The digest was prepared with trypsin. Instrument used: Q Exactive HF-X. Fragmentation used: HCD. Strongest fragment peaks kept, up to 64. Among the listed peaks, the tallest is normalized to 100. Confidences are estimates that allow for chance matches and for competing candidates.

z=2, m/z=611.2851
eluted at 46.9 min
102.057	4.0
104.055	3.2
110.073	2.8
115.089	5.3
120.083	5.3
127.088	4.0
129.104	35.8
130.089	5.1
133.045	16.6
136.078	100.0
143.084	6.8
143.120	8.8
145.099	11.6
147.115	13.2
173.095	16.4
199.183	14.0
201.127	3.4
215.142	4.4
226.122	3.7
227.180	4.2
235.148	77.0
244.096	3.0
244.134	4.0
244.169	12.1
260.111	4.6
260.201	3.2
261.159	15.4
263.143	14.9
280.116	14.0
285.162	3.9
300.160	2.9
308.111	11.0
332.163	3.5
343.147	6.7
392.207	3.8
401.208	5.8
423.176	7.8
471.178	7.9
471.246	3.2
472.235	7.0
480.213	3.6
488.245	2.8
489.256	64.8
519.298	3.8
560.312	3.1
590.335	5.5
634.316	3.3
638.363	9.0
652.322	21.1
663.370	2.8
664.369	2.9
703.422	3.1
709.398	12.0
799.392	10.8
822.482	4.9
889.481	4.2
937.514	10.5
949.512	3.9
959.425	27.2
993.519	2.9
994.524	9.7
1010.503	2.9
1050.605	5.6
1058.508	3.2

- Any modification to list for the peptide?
  Yes, specifically carbamidomethylation on C3.

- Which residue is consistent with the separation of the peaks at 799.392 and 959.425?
  Observed 160.033, residue mass 160.031, matched to cysteine (C) with carbamidomethylation.

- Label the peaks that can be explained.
  147.115 y1; 261.159 y2; 489.256 y4; 652.322 y5; 799.392 y6; 959.425 y7; 480.213 y7 2+; 263.143 b2; 423.176 b3; 129.104 y1-H2O; 130.089 y1-NH3; 244.134 y2-NH3; 471.246 y4-H2O; 235.148 a2; 260.111 internal-VC[Carbamidomethyl]; 280.116 internal-C[Carbamidomethyl]F-CO; 308.111 internal-C[Carbamidomethyl]F; 343.147 internal-PMN; 471.178 internal-C[Carbamidomethyl]FY; 104.055 immonium M; 120.083 immonium F; 133.045 immonium C(cam); 136.078 immonium Y

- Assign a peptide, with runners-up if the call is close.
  {"YVC[Carbamidomethyl]FYPMNK": "99%"}
Likely interfering peptide: TALDIAGATYVK [z=2] - 173.095 b2; 401.208 b4; 638.363 y6; 709.398 y7; 822.482 y8; 937.514 y9; 1050.605 y10